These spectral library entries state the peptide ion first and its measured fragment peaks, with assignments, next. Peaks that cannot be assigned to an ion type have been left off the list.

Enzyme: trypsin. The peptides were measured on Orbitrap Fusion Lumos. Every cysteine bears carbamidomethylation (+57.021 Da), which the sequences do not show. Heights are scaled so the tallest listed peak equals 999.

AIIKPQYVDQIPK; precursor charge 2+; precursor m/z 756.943
101.071|35 = Imm-Q
101.107|23 = Imm-K
129.102|999 = y1-18
130.087|27 = y1-17
136.076|29 = Imm-Y
147.113|130 = y1
157.133|316 = a2
185.128|404 = b2
198.123|18 = int PQ-28
226.118|144 = int PQ
226.155|162 = y2-18
227.139|12 = y2-17
242.186|317 = int IK
244.093|58 = int DQ
244.165|969 = y2
263.138|14 = int YV
298.212|89 = b3
343.160|47 = int VDQ
357.177|22 = int DQI
357.250|44 = y3
378.167|13 = int YVD
389.182|210 = int PQY
467.298|18 = y4-18
468.284|47 = y4-17
485.309|86 = y4
488.251|207 = int PQYV
506.222|52 = int QYVD
514.795|12 = b9^2+
517.277|25 = int KPQY
523.358|21 = b5
603.276|241 = int PQYVD
651.420|46 = b6
699.405|37 = y6
731.336|354 = int PQYVDQ
814.485|117 = b7
862.466|83 = y7
913.552|56 = b8
972.512|265 = y8-18
990.521|41 = y8
1028.577|125 = b9
1069.571|12 = y9-18
1070.558|15 = y9-17
1087.576|885 = y9
1138.619|18 = b10-18
1156.636|161 = b10
1198.658|79 = y10-17
1215.674|251 = y10
1241.723|42 = a11
1269.712|98 = b11
1328.752|25 = y11
Certainty: 0.99